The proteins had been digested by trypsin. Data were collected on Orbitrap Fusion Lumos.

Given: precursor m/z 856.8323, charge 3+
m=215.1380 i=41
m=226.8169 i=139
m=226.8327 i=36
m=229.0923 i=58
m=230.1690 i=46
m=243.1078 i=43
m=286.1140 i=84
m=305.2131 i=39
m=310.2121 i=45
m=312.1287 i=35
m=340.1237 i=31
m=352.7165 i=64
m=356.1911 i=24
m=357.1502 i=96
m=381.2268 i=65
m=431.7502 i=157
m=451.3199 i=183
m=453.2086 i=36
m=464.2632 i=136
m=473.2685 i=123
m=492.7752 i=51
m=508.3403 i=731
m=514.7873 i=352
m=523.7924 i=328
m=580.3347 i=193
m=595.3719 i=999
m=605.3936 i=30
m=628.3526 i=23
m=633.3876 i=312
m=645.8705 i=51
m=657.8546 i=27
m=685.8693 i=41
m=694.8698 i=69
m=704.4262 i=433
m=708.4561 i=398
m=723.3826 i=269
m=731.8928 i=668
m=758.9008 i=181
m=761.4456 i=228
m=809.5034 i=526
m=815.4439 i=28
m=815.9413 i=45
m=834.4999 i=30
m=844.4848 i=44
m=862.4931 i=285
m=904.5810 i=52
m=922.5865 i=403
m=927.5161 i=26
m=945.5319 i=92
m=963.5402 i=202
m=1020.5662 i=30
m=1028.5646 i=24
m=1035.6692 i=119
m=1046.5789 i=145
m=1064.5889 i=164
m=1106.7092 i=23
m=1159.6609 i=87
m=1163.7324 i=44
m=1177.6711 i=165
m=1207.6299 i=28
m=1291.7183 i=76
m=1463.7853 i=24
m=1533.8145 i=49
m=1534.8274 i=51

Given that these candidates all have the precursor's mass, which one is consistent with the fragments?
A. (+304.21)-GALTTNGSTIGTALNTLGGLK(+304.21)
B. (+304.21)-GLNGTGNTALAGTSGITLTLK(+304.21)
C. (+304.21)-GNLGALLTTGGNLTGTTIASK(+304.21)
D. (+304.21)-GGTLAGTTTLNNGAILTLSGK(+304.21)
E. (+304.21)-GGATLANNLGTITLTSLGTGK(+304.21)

D
b and y ions matched: 2 for A, 1 for B, 1 for C, 18 for D and 3 for E.

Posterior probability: 0.99
Interpreted peaks:
- 595.3719: y3+
- 508.3403: y2+
- 809.5034: y5+
- 704.4262: b5+
- 922.5865: y6+
- 708.4561: y4+
- 633.3876: b4+
- 862.4931: b7+
- 761.4456: b6+
- 963.5402: b8+
- 451.3199: y1+
- 1177.6711: b10+
- 1064.5889: b9+
- 1046.5789: b9-H2O+
- 1035.6692: y7+
- 357.1502: internal NNGA
- 945.5319: b8-H2O+
- 1159.6609: b10-H2O+
- 286.1140: internal NNG
- 1291.7183: b11+
- 229.0923: internal NN
- 904.5810: y6-H2O+
- 1534.8274: b14+ iso1
- 1533.8145: b14+
- 1163.7324: y9+
- 844.4848: b7-H2O+
- 243.1078: internal NGA
- 215.1380: internal TL
- 305.2131: tag ion
- 834.4999: a7+
- 605.3936: a4+
- 356.1911: internal NGAI
- 1106.7092: y8+